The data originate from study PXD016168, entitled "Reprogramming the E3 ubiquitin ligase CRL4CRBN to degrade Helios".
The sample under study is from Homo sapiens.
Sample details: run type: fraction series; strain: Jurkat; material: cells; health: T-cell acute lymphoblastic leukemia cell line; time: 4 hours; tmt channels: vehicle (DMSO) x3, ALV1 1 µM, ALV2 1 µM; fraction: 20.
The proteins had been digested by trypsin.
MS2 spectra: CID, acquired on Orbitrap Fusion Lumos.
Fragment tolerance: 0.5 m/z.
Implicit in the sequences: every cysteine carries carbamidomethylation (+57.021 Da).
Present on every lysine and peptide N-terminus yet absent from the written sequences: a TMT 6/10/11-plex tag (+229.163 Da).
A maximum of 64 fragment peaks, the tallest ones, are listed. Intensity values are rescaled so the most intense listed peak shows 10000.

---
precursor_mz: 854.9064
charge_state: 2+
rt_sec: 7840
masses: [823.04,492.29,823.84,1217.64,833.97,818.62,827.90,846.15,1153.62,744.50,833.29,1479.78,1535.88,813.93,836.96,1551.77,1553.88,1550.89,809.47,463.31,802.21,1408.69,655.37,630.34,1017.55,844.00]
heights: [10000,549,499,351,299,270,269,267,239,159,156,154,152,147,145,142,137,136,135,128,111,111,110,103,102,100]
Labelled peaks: 463.31 (y4), 1217.64 (y10), 492.29 (b2 +FD), 655.37 (b3 +Y), 818.62 (b4 +Y), 846.15 (precursor-H2O++)
Call: FDYYM[Oxidation]PAIAGCR
Est. probability: 90%
Modifications: oxidation on M5
Intensity explained: 11%
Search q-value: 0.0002
Species: Homo sapiens